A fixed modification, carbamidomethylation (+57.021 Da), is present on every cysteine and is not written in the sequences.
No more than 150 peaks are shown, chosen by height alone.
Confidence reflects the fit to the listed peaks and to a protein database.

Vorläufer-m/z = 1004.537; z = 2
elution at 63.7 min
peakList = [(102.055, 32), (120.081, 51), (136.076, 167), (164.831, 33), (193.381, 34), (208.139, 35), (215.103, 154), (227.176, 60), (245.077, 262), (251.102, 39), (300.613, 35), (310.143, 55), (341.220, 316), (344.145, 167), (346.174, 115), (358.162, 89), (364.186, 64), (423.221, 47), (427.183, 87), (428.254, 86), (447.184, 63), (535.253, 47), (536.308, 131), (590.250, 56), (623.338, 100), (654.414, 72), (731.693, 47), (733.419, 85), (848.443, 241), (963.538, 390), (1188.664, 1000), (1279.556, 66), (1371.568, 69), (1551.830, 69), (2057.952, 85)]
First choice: VDELSYIPGAPPDLISPPK
Match confidence: fairly high, 90%
Mods: none
Formula: C93H146N20O29
Share of listed intensity explained: 78%
Backbone bonds with an ion: 8 of 18
Source protein: Oligopeptide/dipeptide ABC transporter ATP-binding protein (TPE_2511, S6A1Y3)
Measured neutral mass: 2007.059 Da
Assigned peaks: imm E 102.055 | imm Y 136.076 | b2+ 215.103 | internal LI 227.176 | internal DE 245.077 | internal SY 251.102 | internal PPD 310.143 | y3+ 341.220 | b3+ 344.145 | internal LSY-H2O 346.174 | internal DEL 358.162 | internal LSY 364.186 | internal PPDL 423.221 | y4+ 428.254 | internal PGAPPD 535.253 | internal PPDLI 536.308 | internal PPDLIS 623.338 | y6+ 654.414 | y9+ 963.538 | y12+ 1188.664 | y15+ 1551.830

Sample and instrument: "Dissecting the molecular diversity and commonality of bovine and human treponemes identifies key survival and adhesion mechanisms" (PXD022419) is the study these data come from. Sample details: organism: Treponema pedis; material: cell pellet. Protease: trypsin. Analysis was carried out on Q Exactive.